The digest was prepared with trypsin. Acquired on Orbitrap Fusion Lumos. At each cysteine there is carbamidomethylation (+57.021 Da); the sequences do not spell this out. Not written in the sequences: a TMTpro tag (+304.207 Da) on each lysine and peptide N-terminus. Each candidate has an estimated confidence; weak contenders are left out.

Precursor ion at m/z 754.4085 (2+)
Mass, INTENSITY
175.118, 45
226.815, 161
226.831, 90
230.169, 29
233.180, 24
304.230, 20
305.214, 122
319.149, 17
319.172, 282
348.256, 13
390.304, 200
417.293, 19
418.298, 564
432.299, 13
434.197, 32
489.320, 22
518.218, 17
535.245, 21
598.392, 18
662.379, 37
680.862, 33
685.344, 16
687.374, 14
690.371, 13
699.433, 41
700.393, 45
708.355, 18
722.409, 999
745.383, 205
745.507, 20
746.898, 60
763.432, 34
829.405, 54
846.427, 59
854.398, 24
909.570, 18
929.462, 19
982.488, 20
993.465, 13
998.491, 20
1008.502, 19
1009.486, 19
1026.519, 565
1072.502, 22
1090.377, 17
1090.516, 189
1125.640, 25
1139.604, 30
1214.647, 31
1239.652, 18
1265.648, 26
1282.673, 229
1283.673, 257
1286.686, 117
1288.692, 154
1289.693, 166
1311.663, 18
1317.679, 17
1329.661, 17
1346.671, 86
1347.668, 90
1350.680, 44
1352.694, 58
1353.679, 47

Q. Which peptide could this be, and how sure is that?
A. LPM(ox)TPITDSGR, probability 99%

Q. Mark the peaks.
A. 175.118 y1, 319.172 y3, 434.197 y4, 535.245 y5, 745.383 y7, 846.427 y8, 993.465 y9, 1090.516 y10, 418.298 b1, 662.379 b3, 763.432 b4, 518.218 y5-NH3, 829.405 y8-NH3, 929.462 y9-CH4SO, 1026.519 y10-CH4SO, 1072.502 y10-H2O, 699.433 b4-CH4SO, 909.570 b6-CH4SO, 1125.640 b8-CH4SO, 390.304 a1, 722.409 precursor-CH4SO^2+, 305.214 intact tag

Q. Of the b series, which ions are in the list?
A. b1, b3 and b4.

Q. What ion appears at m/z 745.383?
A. Ion y7 is the peak at m/z 745.383: the last 7 residues (PITDSGR), charge 1+.

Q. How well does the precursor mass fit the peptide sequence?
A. Theoretical m/z 754.4091; mass error -0.8 ppm.

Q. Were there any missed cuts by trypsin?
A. Missed cleavages: none.